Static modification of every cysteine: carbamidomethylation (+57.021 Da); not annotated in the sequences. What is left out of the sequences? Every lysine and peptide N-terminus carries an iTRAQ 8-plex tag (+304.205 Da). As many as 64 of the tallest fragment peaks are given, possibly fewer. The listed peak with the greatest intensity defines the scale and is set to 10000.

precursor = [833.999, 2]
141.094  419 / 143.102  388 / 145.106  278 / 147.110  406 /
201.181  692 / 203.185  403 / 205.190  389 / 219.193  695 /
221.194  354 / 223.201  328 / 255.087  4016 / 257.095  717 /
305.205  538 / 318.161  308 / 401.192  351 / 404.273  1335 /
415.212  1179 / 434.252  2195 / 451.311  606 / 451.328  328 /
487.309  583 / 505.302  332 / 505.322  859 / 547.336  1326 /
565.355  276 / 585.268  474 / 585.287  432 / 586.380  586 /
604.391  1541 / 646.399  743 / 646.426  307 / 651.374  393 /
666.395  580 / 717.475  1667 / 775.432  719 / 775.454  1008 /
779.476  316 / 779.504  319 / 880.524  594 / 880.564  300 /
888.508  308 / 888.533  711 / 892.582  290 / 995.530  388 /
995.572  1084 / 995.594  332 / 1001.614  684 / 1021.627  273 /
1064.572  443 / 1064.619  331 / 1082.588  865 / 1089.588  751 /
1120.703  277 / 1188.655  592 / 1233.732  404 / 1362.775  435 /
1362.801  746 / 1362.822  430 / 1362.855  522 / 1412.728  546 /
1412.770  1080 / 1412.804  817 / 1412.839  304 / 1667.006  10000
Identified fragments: y1 +K at 451.311 | y2 +N at 565.355 | y4 +IT at 779.504 | y5 +I at 892.582 | y6 +E at 1021.627 | y7 +V at 1120.703 | b1 +E at 434.252 | b2 +I at 547.336 | b3 +V at 646.399 | b4 +E at 775.454 | b5 +I at 888.533 | b6 +I at 1001.614 | p at 1667.006
Leading candidate: EIVEIITNK
Conf.: almost certain
Molecular formula: C61[13C]14H131N17[15N]2O22 | Backbone bonds with an ion: 8 of 8

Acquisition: Sample from Arachis hypogaea. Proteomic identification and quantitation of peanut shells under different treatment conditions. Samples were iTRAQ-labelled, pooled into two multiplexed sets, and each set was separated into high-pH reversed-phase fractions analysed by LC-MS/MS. Experimental condition: run type: fraction series; material: shell; extract: high-pH reversed-phase peptide fraction; itraq channels: mixed treatment conditions. Peptides were produced with trypsin as the protease. The mass spectrometer used for acquisition was TripleTOF 5600.